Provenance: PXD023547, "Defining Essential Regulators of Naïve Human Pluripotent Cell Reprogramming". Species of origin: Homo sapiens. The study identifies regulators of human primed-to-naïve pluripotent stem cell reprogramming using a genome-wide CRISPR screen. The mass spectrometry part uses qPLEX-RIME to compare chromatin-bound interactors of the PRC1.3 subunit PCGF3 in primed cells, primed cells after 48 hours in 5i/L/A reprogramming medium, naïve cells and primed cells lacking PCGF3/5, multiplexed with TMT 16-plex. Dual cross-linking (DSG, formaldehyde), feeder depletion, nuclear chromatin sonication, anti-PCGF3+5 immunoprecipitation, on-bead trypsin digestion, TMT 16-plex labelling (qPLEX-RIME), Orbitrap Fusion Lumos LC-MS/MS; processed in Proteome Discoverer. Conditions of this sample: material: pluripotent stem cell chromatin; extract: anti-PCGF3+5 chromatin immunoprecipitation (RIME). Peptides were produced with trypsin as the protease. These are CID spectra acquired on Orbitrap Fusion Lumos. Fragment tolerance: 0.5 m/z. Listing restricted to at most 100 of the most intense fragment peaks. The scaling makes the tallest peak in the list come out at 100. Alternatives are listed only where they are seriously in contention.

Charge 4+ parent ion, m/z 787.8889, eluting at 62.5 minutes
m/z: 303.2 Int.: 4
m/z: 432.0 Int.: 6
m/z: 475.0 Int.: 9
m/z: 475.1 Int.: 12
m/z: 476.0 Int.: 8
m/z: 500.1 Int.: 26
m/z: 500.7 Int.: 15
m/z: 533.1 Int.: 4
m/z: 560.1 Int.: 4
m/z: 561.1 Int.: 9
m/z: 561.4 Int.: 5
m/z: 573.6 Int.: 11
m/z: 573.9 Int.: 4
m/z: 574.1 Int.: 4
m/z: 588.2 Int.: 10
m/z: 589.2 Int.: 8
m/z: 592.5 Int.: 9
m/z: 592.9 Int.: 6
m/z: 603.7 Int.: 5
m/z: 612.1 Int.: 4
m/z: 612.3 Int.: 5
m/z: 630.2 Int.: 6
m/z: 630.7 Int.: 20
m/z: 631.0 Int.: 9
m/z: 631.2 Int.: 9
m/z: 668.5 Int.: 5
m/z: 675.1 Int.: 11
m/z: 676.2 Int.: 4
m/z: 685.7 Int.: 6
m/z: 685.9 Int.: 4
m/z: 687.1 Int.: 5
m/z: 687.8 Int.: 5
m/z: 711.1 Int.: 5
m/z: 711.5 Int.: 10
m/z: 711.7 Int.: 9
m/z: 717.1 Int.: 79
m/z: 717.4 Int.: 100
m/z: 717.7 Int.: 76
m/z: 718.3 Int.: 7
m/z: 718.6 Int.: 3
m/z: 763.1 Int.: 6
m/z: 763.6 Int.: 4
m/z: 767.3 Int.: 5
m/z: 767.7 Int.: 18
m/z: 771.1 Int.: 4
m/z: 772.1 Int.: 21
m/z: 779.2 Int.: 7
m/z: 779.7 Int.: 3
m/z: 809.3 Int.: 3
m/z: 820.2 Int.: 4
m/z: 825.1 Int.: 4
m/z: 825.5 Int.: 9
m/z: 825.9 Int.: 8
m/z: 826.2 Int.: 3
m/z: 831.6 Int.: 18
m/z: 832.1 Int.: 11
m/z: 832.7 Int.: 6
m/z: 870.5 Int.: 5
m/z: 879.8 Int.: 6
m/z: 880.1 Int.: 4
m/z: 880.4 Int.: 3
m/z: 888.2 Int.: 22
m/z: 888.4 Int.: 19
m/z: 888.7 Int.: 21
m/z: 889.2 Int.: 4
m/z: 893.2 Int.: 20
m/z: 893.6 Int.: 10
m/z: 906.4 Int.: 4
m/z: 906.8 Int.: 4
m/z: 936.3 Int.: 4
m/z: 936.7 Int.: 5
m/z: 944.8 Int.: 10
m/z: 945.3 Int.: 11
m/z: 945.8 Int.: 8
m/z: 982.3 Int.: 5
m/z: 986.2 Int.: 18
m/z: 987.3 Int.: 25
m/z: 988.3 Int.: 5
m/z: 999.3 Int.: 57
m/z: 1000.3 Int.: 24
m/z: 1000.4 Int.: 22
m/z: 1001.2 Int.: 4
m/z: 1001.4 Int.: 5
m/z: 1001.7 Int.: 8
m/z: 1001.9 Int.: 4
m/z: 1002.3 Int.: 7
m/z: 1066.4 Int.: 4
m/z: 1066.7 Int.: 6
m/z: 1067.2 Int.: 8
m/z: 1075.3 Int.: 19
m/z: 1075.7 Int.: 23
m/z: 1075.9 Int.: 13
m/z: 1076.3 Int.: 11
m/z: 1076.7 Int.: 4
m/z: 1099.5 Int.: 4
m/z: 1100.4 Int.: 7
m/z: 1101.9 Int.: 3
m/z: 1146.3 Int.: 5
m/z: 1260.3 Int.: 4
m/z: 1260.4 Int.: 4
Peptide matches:
1. FNK(tmtpro)DQQSAFYEILNM(ox)PNLNEEQR, probability 99%
Modified residues: a TMTpro tag on K3 and oxidation on M15; Chemical formula: C131[13C]7H211N35[15N]2O45S; Calculated mass: 3147.5256 Da; Precursor mass error: +0.3 ppm; Explained intensity: 16%; Bond coverage: 9 of 22; Protein: Immunoglobulin G-binding protein A (spa, P38507); Organism: Staphylococcus aureus; Order not fixed by the main ion series: F1-D4, Q5-Y10, N14-M15, P16-L18, Q22-R23
Peak annotations: 999.3 = y16(2+) or y8, 1075.7 = b15(2+), 888.7 = b12(2+), 767.7 = b10(2+), 945.3 = b13(2+), 832.1 = b11(2+), 675.1 = y5, 561.1 = y4, 631.0 = y10(2+), 303.2 = y2, 676.2 = y5 M+1, 809.3 = b4